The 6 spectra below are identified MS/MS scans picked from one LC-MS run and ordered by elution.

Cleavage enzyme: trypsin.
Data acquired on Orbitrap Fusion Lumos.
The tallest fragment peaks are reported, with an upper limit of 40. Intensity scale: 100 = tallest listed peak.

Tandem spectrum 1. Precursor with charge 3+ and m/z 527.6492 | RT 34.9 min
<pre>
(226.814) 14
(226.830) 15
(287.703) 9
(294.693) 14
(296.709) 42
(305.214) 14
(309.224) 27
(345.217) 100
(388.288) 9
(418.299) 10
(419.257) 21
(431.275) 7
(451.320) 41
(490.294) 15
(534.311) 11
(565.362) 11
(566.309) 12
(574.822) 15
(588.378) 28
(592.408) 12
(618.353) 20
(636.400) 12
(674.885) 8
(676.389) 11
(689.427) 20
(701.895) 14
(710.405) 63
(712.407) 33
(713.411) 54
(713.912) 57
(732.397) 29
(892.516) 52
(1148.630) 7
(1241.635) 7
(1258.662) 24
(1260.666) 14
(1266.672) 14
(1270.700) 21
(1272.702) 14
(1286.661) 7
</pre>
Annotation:
451.320	y1+
565.362	y2+
636.400	y3+
892.516	y6+
418.299	b1+
287.703	b2++
689.427	b3+
345.217	b3++
305.214	cleaved tag
Suggested sequence: (tmtpro)-IRN(deam)GQAANK(tmtpro)
Confidence: 99%
Precursor neutral mass: 1579.926 Da | Order not fixed by the main ion series: G4-A6

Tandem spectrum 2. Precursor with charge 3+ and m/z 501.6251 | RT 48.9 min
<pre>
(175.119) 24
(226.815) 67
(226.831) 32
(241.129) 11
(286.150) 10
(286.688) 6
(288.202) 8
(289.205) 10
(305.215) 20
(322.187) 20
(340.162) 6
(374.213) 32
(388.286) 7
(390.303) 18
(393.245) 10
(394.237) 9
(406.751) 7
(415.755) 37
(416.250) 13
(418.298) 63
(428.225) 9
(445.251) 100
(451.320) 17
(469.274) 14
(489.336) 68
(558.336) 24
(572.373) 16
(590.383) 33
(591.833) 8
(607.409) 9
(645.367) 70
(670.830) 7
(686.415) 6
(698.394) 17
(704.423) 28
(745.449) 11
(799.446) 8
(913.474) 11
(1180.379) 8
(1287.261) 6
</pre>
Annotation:
175.119	y1+
374.213	y3+
445.251	y4+
558.336	y5+
645.367	y6+
799.446	y8+
913.474	y9+
418.298	b1+
489.336	b2+
590.383	b3+
704.423	b4+
286.150	y2-NH3+
428.225	y4-NH3+
698.394	y7-H2O+
572.373	b3-H2O+
686.415	b4-H2O+
390.303	a1+
305.215	cleaved tag
Suggested sequence: (tmtpro)-IATNT(-h2o)ASIAAQR
Confidence: 85%
Precursor neutral mass: 1501.853 Da | Order not fixed by the main ion series: T5-A6, A10-Q11

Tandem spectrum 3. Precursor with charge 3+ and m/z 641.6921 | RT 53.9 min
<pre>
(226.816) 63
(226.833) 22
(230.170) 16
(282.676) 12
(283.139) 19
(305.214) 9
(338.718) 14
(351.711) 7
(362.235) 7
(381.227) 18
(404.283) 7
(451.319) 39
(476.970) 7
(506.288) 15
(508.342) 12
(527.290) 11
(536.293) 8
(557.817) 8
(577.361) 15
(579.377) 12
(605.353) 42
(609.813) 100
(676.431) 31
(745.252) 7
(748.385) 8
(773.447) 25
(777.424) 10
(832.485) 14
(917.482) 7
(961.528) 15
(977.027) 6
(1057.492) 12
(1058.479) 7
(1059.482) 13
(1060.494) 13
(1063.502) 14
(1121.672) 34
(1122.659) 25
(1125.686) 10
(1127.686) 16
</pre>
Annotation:
451.319	y1+
579.377	y2+
676.431	y3+
338.718	y3++
506.288	b2+
605.353	b3+
773.447	b5+
577.361	a3+
305.214	cleaved tag
Suggested sequence: (tmtpro)-SNVPALEAC(cam)PQK(tmtpro) picked at isotope +1
Confidence: 99%
Precursor neutral mass: 1922.054 Da (M+1 peak) | Order not fixed by the main ion series: S1-N2, P4-A5, L6-C9

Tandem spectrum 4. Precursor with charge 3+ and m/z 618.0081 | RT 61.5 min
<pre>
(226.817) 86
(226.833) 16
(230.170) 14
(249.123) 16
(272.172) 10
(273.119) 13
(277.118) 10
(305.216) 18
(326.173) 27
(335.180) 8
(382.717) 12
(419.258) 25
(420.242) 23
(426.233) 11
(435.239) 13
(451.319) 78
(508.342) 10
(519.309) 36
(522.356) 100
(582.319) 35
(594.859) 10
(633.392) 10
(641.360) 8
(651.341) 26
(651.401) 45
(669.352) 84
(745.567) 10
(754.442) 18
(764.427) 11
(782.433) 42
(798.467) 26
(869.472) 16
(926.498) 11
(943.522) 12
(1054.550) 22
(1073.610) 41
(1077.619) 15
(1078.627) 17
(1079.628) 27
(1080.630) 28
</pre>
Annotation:
451.319	y1+
522.356	y2+
651.401	y3+
798.467	y4+
419.258	b1+
582.319	b2+
669.352	b3+
782.433	b4+
869.472	b5+
926.498	b6+
1054.550	b7+
633.392	y3-H2O+
651.341	b3-H2O+
764.427	b4-H2O+
641.360	a3+
754.442	a4+
249.123	internal-FE-CO
273.119	internal-SGQ
277.118	internal-FE
305.216	cleaved tag
Suggested sequence: (tmtpro)-NYSISGQFEAK(tmtpro)
Confidence: 99%
Source protein: Uncharacterized protein (Bd0952, Q6MPA7) | Position in protein: 156-166 | Protein's organism: Bdellovibrio bacteriovorus | Precursor neutral mass: 1851.002 Da | Order not fixed by the main ion series: none

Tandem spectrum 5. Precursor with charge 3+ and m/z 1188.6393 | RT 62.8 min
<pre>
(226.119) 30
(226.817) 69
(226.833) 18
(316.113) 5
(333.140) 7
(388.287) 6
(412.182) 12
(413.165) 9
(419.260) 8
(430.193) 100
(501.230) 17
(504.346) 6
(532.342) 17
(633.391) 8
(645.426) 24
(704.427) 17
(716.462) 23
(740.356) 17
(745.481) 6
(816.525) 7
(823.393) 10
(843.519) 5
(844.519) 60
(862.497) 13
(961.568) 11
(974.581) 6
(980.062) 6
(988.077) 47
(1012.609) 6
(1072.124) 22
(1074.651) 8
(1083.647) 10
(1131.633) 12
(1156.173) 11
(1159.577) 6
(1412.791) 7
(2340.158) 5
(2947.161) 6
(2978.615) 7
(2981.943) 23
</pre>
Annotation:
333.140	y3+
430.193	y4+
501.230	y5+
740.356	y8+
419.260	b1+
532.342	b2+
645.426	b3+
716.462	b4+
844.519	b5+
1012.609	b7+
1083.647	b8+
988.077	b14++
1072.124	b16++
1156.173	b18++
316.113	y3-NH3+
412.182	y4-H2O+
413.165	y4-NH3+
823.393	y9-H2O+
504.346	a2+
816.525	a5+
226.119	internal-QP
633.391	internal-EAK(tmtpro)
Suggested sequence: (tmtpro)-NLLAQPAAGTTEAK(tmtpro)PAPAPQADTPAAAPQGE picked at isotope +1
Confidence: 90%
Precursor neutral mass: 3562.896 Da (M+1 peak) | Order not fixed by the main ion series: P6-A7, G9-K14, P15-A16, P17-A18, P19-T23, P24-A26, Q29-E31

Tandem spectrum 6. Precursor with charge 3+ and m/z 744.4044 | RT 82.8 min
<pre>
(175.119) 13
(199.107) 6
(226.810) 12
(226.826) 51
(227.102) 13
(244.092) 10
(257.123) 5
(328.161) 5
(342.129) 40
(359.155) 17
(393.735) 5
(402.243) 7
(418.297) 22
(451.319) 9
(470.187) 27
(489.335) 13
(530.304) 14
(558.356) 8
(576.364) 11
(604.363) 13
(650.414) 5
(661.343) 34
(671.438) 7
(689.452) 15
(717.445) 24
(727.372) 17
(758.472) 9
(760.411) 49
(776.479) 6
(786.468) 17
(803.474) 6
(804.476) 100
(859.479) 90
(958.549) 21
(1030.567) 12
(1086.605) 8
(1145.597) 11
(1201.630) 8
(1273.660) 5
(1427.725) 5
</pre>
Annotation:
175.119	y1+
402.243	y3+
530.304	y4+
661.343	y5+
760.411	y6+
859.479	y7+
958.549	y8+
1086.605	y9+
1201.630	y10+
1427.725	y12+
418.297	b1+
489.335	b2+
576.364	b3+
689.452	b4+
804.476	b5+
1030.567	b7+
1145.597	b8+
1273.660	b9+
558.356	b3-H2O+
671.438	b4-H2O+
786.468	b5-H2O+
776.479	a5+
199.107	internal-PE-CO
227.102	internal-PE
244.092	internal-DQ
342.129	internal-S(fo)PE
470.187	internal-PEDQ
Suggested sequence: (tmtpro)-IASLS(fo)PEDQVVVMQNLR
Confidence: 85%
Source protein: Iron-containing redox enzyme family protein (Bd2464, Q6MKD5) | Position in protein: 174-190 | Protein's organism: Bdellovibrio bacteriovorus | Precursor neutral mass: 2230.191 Da | Order not fixed by the main ion series: P6-E7, N15-L16